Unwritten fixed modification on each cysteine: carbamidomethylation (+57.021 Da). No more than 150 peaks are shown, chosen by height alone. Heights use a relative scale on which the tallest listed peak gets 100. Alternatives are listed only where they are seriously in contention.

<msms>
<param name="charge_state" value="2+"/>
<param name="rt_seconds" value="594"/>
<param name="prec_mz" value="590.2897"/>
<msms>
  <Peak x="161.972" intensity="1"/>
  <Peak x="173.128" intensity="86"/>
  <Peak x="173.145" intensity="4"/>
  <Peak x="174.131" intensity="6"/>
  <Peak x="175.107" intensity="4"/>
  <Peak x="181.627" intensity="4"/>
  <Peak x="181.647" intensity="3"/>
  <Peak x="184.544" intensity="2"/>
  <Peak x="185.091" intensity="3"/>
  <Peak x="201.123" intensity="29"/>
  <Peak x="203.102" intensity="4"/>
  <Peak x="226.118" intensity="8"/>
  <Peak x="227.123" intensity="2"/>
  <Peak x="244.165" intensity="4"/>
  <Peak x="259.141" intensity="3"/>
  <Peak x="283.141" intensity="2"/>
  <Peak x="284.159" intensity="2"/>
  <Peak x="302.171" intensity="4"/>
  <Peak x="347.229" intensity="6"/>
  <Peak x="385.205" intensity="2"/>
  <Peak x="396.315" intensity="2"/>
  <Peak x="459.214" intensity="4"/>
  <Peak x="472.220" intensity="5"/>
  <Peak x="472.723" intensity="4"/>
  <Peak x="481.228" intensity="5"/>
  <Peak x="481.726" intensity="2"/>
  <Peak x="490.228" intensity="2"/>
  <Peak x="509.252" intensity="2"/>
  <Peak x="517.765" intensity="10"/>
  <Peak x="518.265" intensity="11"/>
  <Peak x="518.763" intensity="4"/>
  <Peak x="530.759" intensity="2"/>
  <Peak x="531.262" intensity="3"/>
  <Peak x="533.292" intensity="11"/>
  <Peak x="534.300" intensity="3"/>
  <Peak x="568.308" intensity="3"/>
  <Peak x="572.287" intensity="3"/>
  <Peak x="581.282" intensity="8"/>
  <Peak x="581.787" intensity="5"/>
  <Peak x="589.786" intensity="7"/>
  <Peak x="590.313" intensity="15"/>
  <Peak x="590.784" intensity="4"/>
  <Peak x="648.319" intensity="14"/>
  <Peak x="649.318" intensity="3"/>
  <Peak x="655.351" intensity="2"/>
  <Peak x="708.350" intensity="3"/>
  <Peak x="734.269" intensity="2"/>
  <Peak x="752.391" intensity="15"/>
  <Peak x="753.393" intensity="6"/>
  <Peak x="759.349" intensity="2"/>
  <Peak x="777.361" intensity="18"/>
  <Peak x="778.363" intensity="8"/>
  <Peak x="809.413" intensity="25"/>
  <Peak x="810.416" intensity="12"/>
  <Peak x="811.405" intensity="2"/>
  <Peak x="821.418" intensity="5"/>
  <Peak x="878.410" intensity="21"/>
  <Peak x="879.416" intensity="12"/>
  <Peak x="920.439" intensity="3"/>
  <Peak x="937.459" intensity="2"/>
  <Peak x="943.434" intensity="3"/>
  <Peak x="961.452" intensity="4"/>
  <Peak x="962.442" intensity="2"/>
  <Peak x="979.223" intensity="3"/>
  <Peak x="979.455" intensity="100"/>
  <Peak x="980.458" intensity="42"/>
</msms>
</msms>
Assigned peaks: a2 at 173.128, a2 iso1 at 174.131, internal TT-28 at 175.107, internal TT-18 at 185.091, b2 at 201.123, internal TT at 203.102, b3-18 at 284.159, b3 at 302.171, y3 at 347.229, b4-18 at 385.205, y9-18^2 at 481.228, y9-18^2 iso1 at 481.726, y9^2 at 490.228, y10-18^2 at 530.759, y5 at 533.292, y5 iso1 at 534.300, p-18^2 at 581.282, p-18^2 iso1 at 581.787, y6 at 648.319, y6 iso1 at 649.318, y7-18 at 759.349, y7 at 777.361, y7 iso1 at 778.363, y8 at 878.410, y8 iso1 at 879.416, y9-18 at 961.452, y9 at 979.455, y9 iso1 at 980.458
Possible sequences:
  TVTTEDGETVK (confidence 99%)
Modifications: none | Elemental formula: C48H82N12O22 | Error: -1.5 ppm | Explained intensity: 68% | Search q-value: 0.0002 | Neutral mass: 1178.565 Da

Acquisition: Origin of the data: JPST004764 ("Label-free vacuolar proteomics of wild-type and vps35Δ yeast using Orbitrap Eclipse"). The origin of the sample is Saccharomyces cerevisiae. Vacuole isolation from stationary-phase cells; digestion with the Preomics iST kit; label-free DDA on an Orbitrap Eclipse with FAIMS (-45/-65 V); Proteome Discoverer search against UniProt yeast, 1% FDR. The sample: strain: BY4741; material: isolated vacuoles; genotype: wild type; time: stationary phase. Digested with trypsin. Spectra were recorded on Orbitrap Eclipse using HCD fragmentation.